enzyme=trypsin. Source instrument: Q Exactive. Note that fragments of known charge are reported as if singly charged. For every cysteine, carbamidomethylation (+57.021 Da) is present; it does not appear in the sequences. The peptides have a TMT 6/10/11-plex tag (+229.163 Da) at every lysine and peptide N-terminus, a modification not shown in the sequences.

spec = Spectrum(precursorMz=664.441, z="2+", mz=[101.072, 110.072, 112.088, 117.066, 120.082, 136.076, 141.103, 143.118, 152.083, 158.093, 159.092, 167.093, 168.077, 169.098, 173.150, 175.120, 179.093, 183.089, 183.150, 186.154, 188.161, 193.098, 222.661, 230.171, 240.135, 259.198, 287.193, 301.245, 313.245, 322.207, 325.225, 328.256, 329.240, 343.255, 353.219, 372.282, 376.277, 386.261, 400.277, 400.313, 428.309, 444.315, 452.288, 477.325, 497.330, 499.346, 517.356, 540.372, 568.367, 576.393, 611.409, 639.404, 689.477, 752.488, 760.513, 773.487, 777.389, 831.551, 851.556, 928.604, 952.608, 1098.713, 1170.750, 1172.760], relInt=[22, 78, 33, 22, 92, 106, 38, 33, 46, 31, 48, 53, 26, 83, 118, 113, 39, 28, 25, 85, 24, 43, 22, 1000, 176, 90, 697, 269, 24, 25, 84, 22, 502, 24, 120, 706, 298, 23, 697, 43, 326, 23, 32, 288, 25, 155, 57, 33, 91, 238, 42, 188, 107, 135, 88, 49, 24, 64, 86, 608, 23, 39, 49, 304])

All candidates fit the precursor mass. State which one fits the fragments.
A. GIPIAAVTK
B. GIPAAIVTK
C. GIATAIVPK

B: GIPAAIVTK. Matched ions (b and y): 11 for A, 15 for B and 5 for C.

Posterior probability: 0.99
Ion assignments: 230.17: tag ion; 372.28: a2; 400.28: b2; 287.19: b1; 928.60: y7; 376.28: y1; 477.33: y2; 576.39: y3; 639.40: b5; 240.14: internal-PAA; 752.49: b6; 353.22: internal-IPAA; 689.48: y4; 568.37: b4; 259.20: a1; 760.51: y5; 851.56: b7; 169.10: internal-PA; 831.55: y6; 611.41: a5; 141.10: internal-PA-CO; 540.37: a4; 452.29: internal-PAAIV; 497.33: b3; 952.61: b8